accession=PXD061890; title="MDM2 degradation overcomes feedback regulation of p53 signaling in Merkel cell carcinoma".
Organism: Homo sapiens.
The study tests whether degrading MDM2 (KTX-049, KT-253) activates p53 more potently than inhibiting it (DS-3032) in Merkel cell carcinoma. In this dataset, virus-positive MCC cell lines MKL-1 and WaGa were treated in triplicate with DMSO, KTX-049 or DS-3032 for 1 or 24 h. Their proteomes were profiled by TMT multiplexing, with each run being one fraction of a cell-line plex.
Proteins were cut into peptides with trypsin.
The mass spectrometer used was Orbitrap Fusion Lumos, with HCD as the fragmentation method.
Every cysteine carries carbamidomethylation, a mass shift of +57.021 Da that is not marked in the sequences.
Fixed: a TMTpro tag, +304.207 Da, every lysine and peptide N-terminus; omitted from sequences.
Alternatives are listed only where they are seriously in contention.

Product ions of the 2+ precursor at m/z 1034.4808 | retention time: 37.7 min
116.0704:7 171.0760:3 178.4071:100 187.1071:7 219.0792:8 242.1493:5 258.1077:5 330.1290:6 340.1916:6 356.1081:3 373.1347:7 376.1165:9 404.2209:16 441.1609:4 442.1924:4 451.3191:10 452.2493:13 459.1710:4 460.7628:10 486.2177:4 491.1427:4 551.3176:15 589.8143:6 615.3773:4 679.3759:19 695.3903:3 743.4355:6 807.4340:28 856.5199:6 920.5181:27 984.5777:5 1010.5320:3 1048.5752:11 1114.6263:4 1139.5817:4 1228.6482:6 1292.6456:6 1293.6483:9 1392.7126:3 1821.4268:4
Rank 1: M(+15.99)VQQLQEDVDMEDAP
Estimated probability: 0.99
Mods: oxidation on M1
Precursor error: +0.5 ppm
Intensity explained: 50%
Backbone bonds with an ion: 9 of 14
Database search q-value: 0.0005
Protein's organism: Homo sapiens
Order not shown by the fragments: E7-D8, V9-D13
Marked peaks:
- b4, 807.4340
- b5, 920.5181
- b3, 679.3759
- b2, 551.3176
- b1, 452.2493
- b6, 1048.5752
- b8 isotope, 1293.6483
- DME internal, 376.1165
- y1, 116.0704
- QED internal, 373.1347
- y2, 187.1071
- b5-CH4SO, 856.5199
- b8, 1292.6456
- b4-CH4SO, 743.4355
- DVD internal, 330.1290
- b8-CH4SO, 1228.6482
- b6-CH4SO, 984.5777
- DMED internal, 491.1427
- b3-CH4SO, 615.3773
- LQED internal, 486.2177
- EDVD internal, 459.1710